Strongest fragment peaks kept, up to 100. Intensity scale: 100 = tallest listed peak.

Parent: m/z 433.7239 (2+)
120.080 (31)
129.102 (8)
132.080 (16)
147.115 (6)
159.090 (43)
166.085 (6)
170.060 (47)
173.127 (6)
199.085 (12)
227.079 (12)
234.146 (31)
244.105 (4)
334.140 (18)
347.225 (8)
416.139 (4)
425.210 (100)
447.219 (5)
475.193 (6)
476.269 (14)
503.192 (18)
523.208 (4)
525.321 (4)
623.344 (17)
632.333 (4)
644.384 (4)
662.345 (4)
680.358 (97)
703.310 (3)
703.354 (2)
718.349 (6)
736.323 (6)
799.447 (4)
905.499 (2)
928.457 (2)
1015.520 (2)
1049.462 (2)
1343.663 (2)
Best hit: WGFELSK, confident
Mods: none; Formula: C42H59N9O11; Calculated mass: 865.4334 Da; Precursor mass error: -0.2 ppm; Source protein: Sucrose-phosphate synthase (LOC101493995, A0A1S2YQR3); Position in protein: 972-978; Taxon: Cicer arietinum; Neutral mass: 865.433 Da
Peak assignments: prec-NH3²⁺ at 425.210, y6 at 680.358, imm W at 159.090, imm F at 120.080, y2 at 234.146, internal GFE at 334.140, y5 at 623.344, y4 at 476.269, y1-H2O at 129.102, y3 at 347.225, y1 at 147.115, internal GFEL at 447.219, b2 at 244.105, y6-H2O at 662.345

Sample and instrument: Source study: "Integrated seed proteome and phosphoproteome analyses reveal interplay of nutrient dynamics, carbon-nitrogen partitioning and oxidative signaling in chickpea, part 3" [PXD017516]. Sample origin: Cicer arietinum. Phosphoproteome study of chickpea seeds across three sequential developmental phases (nutrient synthesis, accumulation and utilization), spanning the photoheterotrophic developing seed to mature and germinating seeds. TiO2-enriched phosphopeptides from each phase were analysed in triplicate. The digest was prepared with trypsin. Data were collected on TripleTOF 6600.